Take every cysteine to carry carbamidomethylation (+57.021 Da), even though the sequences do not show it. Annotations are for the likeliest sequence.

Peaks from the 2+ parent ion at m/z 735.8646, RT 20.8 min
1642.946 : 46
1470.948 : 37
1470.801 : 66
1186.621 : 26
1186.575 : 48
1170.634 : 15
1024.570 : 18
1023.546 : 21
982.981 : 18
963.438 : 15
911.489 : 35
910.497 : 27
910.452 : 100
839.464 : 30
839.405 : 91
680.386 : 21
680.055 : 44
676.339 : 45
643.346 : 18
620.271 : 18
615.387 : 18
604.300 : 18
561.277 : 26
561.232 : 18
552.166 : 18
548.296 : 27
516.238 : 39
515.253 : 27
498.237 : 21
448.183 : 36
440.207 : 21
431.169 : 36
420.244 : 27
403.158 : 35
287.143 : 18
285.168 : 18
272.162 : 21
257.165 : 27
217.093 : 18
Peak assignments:
mz,ion
420.244,y4+
448.183,b4+
548.296,y5+
561.277,b5+
910.452,y8+
1023.546,y9+
Candidate sequences:
  FGENLAYQQSSVK [0.90]
Modifications: none
Chemical formula: C65H99N17O22
Theoretical neutral mass: 1469.7151 Da
Error: -0.3 ppm
Intensity explained: 20%
Bond coverage: 4 of 12
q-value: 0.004
Source protein: C2H2-type domain-containing protein (T265_12715, A0A075AJ98)
Location: 665-677
Species: Opisthorchis viverrini
Neutral mass: 1469.715 Da

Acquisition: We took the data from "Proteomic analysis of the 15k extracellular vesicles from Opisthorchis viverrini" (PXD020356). The sample under study is from Opisthorchis viverrini. Conditions of this sample: material: extracellular vesicles pelleting at 15,000 g (microvesicles); extract: EV cargo (luminal) proteins. enzyme=trypsin. Mass spectrometer: TripleTOF 6600.